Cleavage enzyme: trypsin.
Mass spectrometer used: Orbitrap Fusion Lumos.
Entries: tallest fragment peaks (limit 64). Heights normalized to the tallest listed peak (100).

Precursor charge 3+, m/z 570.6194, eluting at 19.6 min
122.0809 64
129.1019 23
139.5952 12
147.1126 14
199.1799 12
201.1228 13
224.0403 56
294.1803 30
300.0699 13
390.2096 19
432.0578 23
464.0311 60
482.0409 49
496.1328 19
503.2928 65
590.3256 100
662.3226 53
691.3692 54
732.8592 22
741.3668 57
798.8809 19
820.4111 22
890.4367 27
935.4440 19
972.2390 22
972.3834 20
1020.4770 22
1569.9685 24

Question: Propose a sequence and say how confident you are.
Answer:
#1 LDQRVYDETSLQSR (confidence 0.99)

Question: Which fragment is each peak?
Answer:
| m/z | ion |
|---|---|
| 201.1228 | a2+ |
| 390.2096 | y3+ |
| 503.2928 | y4+ |
| 590.3256 | y5+ |
| 691.3692 | y6+ |
| 732.8592 | y12-NH3++ |
| 741.3668 | y12++ |
| 798.8809 | y13++ |
| 820.4111 | y7+ |
| 890.4367 | b7+ |
| 935.4440 | y8+ |

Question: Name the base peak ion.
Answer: The peak at m/z 590.3256 is the ion y5+, which here means the last 5 residues (SLQSR), charge 1+.

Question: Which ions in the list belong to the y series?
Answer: y3, y4, y5, y6, y7, y8, y12 and y13.

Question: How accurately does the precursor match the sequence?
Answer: Calculation gives m/z 570.6200, hence an error of -1.0 ppm.

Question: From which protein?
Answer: Uncharacterized protein (SS50377_16046, V6LHU7), residues 64 to 77.